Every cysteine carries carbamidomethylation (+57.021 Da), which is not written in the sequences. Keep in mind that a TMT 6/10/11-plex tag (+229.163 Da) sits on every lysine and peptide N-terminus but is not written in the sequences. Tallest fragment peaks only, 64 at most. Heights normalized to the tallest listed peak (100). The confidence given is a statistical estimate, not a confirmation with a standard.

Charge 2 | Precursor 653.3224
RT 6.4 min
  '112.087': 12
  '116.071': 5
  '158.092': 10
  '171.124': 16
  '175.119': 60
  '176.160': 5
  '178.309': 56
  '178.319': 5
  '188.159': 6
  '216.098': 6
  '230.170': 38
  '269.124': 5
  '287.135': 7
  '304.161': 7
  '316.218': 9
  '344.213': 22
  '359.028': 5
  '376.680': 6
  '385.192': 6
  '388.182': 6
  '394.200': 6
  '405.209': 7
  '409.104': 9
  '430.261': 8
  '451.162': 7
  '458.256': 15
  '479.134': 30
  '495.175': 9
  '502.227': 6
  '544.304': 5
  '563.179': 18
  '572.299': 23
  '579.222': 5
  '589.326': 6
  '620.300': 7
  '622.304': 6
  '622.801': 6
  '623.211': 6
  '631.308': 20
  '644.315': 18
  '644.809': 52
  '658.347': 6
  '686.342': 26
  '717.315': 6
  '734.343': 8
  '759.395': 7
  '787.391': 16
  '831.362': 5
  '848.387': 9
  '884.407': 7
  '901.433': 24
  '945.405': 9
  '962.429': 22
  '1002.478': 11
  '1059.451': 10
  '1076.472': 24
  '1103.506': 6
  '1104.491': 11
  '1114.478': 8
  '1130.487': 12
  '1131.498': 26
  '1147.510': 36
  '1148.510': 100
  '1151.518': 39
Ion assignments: 175.119 (y1) | 304.161 (y2) | 405.209 (y3) | 620.300 (y5) | 734.343 (y6) | 848.387 (y7) | 962.429 (y8) | 344.213 (b1) | 458.256 (b2) | 572.299 (b3) | 686.342 (b4) | 787.391 (b5) | 901.433 (b6) | 1002.478 (b7) | 158.092 (y1-NH3) | 287.135 (y2-NH3) | 388.182 (y3-NH3) | 502.227 (y4-NH3) | 717.315 (y6-NH3) | 831.362 (y7-NH3) | 945.405 (y8-NH3) | 884.407 (b6-NH3) | 316.218 (a1) | 430.261 (a2) | 544.304 (a3) | 658.347 (a4) | 759.395 (a5) | 644.315 (parent-H2O++) | 644.809 (parent-NH3++) | 216.098 (internal NT) | 112.087 (imm R-NH3) | 230.170 (cleaved tag)
Likeliest peptide: NNNNTNTER
Match probability: 99%
Mods: only the fixed ones
Molecular formula: C47[13C]4H85N18[15N]O21
Calculated mass: 1304.6272 Da
Mass error: +2.3 ppm
Intensity explained: 48%
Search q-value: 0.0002
Precursor neutral mass: 1304.630 Da
Order not shown by the fragments: none

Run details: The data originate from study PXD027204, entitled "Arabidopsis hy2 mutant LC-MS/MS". The material is from Arabidopsis thaliana. Sample conditions: strain: Col-4; material: seedlings; genotype: wild type; medium: half-strength Murashige and Skoog, 1% sucrose, agar; fraction: 5. The digest was prepared with trypsin. Fragmentation was carried out by HCD, with Orbitrap Fusion Lumos as the instrument.